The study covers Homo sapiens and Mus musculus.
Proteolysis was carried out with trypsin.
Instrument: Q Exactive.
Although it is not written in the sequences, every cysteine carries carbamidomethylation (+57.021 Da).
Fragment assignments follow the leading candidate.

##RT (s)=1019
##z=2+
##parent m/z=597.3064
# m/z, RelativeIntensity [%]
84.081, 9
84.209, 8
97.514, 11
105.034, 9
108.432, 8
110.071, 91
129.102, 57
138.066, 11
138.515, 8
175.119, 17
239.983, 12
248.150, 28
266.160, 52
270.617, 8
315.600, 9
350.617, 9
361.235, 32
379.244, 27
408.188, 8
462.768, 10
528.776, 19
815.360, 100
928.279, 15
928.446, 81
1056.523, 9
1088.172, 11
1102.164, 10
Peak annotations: [(815.360, "y7"), (110.071, "H immonium"), (928.446, "y8"), (266.160, "b2"), (361.235, "b3-H2O"), (248.150, "b2-H2O"), (379.244, "b3"), (528.776, "y9^2"), (175.119, "y1"), (84.081, "K-NH3 immonium"), (408.188, "y7^2")]
Likeliest peptide: HKLPNQGEDR
Conf.: fairly confident
Modified residues: none
Theoretical neutral mass: 1192.5949 Da
Protein: Mitochondrial genome maintenance exonuclease 1 (MGME1, Q9BQP7)
Position in protein: 85-94
Order not shown by the fragments: P4-D9